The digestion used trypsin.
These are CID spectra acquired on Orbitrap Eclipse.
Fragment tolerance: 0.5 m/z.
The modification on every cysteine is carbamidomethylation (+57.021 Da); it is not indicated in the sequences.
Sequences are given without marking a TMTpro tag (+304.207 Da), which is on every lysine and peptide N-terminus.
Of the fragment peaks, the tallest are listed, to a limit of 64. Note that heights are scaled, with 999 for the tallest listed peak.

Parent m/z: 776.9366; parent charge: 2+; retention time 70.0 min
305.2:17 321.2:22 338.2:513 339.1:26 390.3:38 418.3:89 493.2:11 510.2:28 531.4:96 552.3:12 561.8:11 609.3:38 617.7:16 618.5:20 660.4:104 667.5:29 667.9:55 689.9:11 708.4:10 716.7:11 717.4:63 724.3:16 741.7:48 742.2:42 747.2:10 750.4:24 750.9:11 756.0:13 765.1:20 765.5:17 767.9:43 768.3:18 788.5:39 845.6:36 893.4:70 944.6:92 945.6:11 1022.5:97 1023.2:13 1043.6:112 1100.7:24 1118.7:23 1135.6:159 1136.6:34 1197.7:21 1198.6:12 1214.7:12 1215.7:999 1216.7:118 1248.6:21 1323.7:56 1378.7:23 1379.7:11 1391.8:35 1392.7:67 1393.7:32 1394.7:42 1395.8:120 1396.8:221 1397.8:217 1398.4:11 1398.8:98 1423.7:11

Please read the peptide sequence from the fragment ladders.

The neutral mass calculated from the precursor m/z 776.9366 and charge 2+ is 1551.859 Da.

From the C-terminus, the y series, with water plus one proton (19.018) as its origin:
y2 338.2: +319.2 = perhaps R + Y (order unknown)
y4 510.2: +172.0 = perhaps A + T, or D + G (order unknown)
y5 609.3: +99.1 = V
y 893.4: +284.1 = perhaps F + H, or H + M(+15.99), or Q + R (order unknown)
y 1022.5: +129.1 = E
y 1135.6: +113.1 = L/I
Step from the last y ion to MH+: 417.3 = L/I with the terminal +304.21

b series, reading in from the N-terminus, initial value a proton (1.007):
b1 418.3: +417.3 = L/I with the terminal +304.21
b2 531.4: +113.1 = L/I
b3 660.4: +129.0 = E
b4 788.5: +128.1 = Q
b5 845.6: +57.1 = G
b6 944.6: +99.0 = V
b7 1043.6: +99.0 = V
b8 1100.7: +57.1 = G
b9 1215.7: +115.0 = D
b10 1378.7: +163.0 = Y
Subtract the last b ion from the whole peptide (MH+, less water): 156.2 = R

Match: LIEQGVVGDYR, calculated mass 1551.858 Da. Caveat: nothing in these steps tells L from I.

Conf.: very strong
Labelled peaks: 321.2 = y2-NH3, 338.2 = y2, 390.3 = a1, 418.3 = b1, 510.2 = y4, 531.4 = b2, 609.3 = y5, 660.4 = b3, 767.9 = prec-H2O^2+, 788.5 = b4, 845.6 = b5, 893.4 = y8, 944.6 = b6, 945.6 = b6 13C, 1022.5 = y9, 1043.6 = b7, 1100.7 = b8, 1118.7 = y10-NH3, 1135.6 = y10, 1136.6 = y10 13C, 1197.7 = b9-H2O, 1215.7 = b9, 1216.7 = b9 13C, 1378.7 = b10, 1379.7 = b10 13C